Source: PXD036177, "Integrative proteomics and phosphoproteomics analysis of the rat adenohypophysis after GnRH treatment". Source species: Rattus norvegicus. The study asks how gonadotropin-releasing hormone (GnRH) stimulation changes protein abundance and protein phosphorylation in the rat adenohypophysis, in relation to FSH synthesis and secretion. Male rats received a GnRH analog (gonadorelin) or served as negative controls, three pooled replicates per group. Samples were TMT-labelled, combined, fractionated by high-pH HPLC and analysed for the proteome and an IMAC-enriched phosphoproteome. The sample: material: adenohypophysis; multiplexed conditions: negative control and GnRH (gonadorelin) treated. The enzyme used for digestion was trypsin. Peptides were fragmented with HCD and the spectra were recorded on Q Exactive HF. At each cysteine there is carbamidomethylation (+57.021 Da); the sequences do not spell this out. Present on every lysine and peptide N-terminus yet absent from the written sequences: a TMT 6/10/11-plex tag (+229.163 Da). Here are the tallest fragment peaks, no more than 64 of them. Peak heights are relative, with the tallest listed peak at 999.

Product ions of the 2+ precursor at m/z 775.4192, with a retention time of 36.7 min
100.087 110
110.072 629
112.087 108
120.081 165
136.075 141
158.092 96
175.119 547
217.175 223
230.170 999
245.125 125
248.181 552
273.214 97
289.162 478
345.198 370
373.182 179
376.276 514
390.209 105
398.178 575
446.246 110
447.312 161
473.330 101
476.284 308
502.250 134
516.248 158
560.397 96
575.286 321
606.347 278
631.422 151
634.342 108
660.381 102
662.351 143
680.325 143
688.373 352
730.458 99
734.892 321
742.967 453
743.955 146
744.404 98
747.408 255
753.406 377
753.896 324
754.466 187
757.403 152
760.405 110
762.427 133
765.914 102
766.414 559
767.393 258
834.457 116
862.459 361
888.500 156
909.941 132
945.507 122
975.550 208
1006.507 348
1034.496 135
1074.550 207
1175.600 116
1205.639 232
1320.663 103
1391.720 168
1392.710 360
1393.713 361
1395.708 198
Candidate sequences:
1. DTELSLGETISR: 99%
Mods: only the fixed ones
Formula: C62[13C]4H113N16[15N]O25
Precursor error: +2.6 ppm
Share of listed intensity explained: 35%
Bonds covered: 9 of 11
Protein: Nesprin-2 (Syne2, A0A8I5ZNW6)
Observed mass: 1548.824 Da
Ions assigned:
230.17  tag ion
766.41  precursor-H2O²⁺
175.12  y1
345.20  b1
862.46  y8
688.37  b4
575.29  b3
476.28  y4
1205.64  y11
975.55  y9
1074.55  b8
662.35  y6
245.13  y2-NH3
945.51  b7
1175.60  b9
446.25  b2
112.09  imm. R-NH3
660.38  a4
158.09  y1-NH3